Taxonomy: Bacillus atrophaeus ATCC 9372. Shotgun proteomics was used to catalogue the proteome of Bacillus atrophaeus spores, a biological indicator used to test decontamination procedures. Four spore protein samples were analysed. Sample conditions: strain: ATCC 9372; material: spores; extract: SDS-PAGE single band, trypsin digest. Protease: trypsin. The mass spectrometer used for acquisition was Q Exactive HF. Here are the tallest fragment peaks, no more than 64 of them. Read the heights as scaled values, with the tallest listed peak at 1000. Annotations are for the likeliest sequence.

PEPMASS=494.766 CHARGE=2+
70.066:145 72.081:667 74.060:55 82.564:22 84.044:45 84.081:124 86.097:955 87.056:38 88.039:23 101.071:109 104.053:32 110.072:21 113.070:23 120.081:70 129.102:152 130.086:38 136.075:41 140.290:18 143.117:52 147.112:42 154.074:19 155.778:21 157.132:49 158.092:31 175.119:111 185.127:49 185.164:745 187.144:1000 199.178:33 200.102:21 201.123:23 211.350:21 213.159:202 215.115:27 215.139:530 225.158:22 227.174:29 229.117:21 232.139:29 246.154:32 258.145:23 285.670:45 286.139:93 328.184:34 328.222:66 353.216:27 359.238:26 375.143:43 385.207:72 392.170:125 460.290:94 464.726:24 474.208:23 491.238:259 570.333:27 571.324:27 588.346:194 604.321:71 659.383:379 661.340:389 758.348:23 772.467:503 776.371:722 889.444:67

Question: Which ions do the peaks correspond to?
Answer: immonium L/I at 86.097, a2 at 185.164, y7 at 776.371, immonium V at 72.081, y6 at 661.340, y4 at 491.238, b2 at 213.159, y3 at 392.170, y1 at 175.119, int. LDG at 286.139, b4 at 385.207, y5 at 604.321, y8 at 889.444, y3-NH3 at 375.143, b3 at 328.184, y1-NH3 at 158.092, y2 at 232.139, y2-NH3 at 215.115, y4-NH3 at 474.208, int. LD-CO at 201.123, immonium D at 88.039, int. LD at 229.117

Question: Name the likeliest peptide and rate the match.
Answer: {"VLDGLVC[Carbamidomethyl]GR": "99%"}
Probable second peptide in the scan: TLLAQTLAR (2+, m/z 493.80): b2 at 215.139, y2 at 246.154, b3 at 328.222, y3 at 359.238, y5 at 588.346, y6 at 659.383, y7 at 772.467